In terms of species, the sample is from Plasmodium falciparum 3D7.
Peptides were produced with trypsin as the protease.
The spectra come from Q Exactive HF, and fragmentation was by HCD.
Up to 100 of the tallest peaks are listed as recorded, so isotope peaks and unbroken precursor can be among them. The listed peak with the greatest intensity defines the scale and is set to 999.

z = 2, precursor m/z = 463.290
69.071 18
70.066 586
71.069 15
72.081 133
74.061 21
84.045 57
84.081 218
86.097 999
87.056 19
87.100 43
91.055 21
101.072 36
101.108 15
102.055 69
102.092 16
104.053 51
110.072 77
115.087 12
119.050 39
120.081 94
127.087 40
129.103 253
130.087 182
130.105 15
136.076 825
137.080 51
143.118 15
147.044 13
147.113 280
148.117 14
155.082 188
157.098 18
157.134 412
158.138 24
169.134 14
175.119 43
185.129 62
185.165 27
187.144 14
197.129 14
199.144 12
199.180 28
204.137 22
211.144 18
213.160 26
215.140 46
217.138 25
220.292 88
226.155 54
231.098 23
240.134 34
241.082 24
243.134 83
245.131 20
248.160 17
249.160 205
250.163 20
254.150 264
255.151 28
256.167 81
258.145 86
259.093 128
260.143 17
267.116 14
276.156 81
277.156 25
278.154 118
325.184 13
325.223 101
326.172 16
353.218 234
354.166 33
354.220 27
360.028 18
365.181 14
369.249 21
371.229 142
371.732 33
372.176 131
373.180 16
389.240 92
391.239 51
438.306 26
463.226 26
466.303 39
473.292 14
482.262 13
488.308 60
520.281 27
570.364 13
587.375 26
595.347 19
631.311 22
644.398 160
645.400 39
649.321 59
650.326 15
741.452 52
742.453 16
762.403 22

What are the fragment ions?
y1	147.113
y2	276.156
y3	389.240
y4	488.308
y5	587.375
y6	644.398
y7	741.452
y7++	371.229
b2	185.129
y1-H2O	129.103
y1-NH3	130.087
y2-H2O	258.145
a2	157.134
internal-PG-CO	127.087
internal-PG	155.082
internal-GV	157.098
internal-VI-CO	185.165
internal-VV	199.144
internal-LP	211.144
internal-VI	213.160
internal-IE-CO	215.140
internal-IE	243.134
internal-PGV	254.150
internal-GVV	256.167
internal-PGVV	353.218
internal-GVVI	369.249
internal-PGVVI	466.303
internal-PGVVIE	595.347
immonium P	70.066
immonium V	72.081
immonium E-H2O	84.045
immonium K-NH3	84.081
immonium L/I	86.097
immonium K	101.108
immonium E	102.055
immonium P M+1	71.069
immonium L/I M+1	87.100
y1-H2O M+1	130.105
y1 M+1	148.117
a2 M+1	158.138
internal-PGV M+1	255.151
internal-PGVV M+1	354.220
y7++ M+1	371.732
y6 M+1	645.400
y7 M+1	742.453

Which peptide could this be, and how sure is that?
{"ALPGVVIEK": 0.99}

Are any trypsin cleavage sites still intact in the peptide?
Missed cleavages: none.

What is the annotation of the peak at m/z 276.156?
The peak at m/z 276.156 is the ion y2, which here means the last 2 residues (EK), charge 1+.